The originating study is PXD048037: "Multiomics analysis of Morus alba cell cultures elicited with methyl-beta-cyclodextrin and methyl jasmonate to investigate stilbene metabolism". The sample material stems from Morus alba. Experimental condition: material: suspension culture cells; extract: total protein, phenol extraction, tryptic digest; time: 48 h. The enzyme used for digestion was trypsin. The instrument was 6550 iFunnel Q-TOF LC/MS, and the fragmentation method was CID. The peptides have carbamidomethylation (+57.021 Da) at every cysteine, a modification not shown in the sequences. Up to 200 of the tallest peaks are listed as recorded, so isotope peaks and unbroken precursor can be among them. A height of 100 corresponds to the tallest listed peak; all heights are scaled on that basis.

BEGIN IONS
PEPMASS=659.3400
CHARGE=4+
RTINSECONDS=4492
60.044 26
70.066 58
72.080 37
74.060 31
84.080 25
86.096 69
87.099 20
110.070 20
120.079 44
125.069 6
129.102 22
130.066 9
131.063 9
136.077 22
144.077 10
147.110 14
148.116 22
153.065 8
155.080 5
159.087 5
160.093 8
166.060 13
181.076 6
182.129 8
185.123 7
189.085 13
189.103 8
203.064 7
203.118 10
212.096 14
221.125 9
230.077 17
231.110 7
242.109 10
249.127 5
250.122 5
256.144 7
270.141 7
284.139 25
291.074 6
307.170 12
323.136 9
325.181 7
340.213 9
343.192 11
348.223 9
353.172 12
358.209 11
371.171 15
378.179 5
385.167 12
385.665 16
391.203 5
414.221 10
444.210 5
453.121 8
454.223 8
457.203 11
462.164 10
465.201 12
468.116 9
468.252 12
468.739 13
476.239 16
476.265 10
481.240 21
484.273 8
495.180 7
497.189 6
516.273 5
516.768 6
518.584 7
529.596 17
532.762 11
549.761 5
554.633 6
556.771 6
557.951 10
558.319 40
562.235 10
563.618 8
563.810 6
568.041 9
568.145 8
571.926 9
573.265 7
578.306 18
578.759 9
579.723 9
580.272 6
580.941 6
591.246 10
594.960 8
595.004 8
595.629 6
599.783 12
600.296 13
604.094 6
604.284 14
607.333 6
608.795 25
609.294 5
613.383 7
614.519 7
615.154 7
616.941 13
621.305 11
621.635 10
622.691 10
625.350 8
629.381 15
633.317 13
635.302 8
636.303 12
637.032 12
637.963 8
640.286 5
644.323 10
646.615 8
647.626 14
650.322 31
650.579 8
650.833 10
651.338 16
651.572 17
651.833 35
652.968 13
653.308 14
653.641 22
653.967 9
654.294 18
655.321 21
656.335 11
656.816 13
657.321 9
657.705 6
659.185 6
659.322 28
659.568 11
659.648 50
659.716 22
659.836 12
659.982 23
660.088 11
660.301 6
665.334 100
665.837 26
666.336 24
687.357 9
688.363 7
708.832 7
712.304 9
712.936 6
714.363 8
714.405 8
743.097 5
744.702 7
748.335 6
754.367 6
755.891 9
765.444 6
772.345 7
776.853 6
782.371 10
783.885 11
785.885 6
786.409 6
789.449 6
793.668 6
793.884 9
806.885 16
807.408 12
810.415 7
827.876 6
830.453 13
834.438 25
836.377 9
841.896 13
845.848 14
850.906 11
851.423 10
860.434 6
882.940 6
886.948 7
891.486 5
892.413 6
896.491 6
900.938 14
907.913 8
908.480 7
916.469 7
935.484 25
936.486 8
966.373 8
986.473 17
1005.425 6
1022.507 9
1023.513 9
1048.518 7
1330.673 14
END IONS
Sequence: KYDAVIHCATGIPWSTFEPNLSK
Assignment confidence: probable
Not ruled out: none found
Mods: only the fixed ones
Molecular formula: C120H180N30O35S
Share of listed intensity explained: 34%
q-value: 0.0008
Observed mass: 2633.331 Da
Residues the ladder does not order: K1-H7, C8-T10, P19-S22
Fragment matches: 60.044 = imm(S), 70.066 = imm(P), 72.080 = imm(V), 74.060 = y1++, 84.080 = imm(K-NH3), 86.096 = imm(L/I), 110.070 = imm(H), 120.079 = imm(F), 129.102 = y1-H2O, 136.077 = imm(Y), 147.110 = y1, 371.171 = int PWS, 414.221 = b7++, 468.252 = y8++, 476.239 = b13+++, 558.319 = y5, 580.272 = b10++, 599.783 = b11-H2O++, 608.795 = b11++, 609.294 = b11++ M+1, 644.323 = y11-H2O++, 656.335 = b12-H2O++, 656.816 = b12-NH3++, 657.321 = b12-NH3++ M+1, 665.334 = b12++, 665.837 = b12++ M+1, 666.336 = b12++ M+2, 687.357 = y6, 688.363 = y6 M+1, 806.885 = b14++, 810.415 = b7-NH3, 834.438 = y7, 841.896 = b15-NH3++, 892.413 = b16-NH3++, 900.938 = b16++, 935.484 = y8, 936.486 = y8 M+1, 1022.507 = y9, 1023.513 = y9 M+1